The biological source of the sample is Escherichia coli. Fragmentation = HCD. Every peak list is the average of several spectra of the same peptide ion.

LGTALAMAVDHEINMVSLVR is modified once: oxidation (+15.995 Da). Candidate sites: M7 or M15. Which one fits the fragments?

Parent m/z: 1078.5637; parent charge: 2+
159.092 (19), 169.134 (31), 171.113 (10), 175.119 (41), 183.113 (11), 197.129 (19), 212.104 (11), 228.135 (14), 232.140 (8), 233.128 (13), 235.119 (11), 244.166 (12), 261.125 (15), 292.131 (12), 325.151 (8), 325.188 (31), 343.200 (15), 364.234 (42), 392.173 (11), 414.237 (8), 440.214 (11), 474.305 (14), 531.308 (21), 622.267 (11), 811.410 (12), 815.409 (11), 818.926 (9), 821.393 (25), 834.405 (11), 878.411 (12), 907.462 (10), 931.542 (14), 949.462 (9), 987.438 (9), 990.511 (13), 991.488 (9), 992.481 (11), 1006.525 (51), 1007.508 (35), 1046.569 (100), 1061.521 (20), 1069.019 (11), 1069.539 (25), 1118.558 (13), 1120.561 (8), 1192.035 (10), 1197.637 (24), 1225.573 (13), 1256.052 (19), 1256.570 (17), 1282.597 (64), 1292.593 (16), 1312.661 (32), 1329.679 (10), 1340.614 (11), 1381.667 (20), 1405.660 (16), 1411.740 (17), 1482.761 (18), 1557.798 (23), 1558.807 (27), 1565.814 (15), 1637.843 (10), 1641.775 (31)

The site is M7: LGTALAM(ox)AVDHEINMVSLVR. The observation of y10 at 1197.637, y11 at 1312.661 and y13 at 1482.761 is consistent with M7 and inconsistent with M15.

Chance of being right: 0.99
Assignments:
b2 171.113
y1 175.119
a3 244.166
b4-H2O 325.188
b4 343.200
y4 474.305
y14 2+ 815.409
y16 2+ 907.462
y8 931.542
b19 2+ 991.488
prec-CH4SO 2+ 1046.569
prec-H2O 2+ 1069.539
y10 1197.637
b12 1225.573
y11 1312.661
y12 1411.740
y13 1482.761
y14-CH4SO 1565.814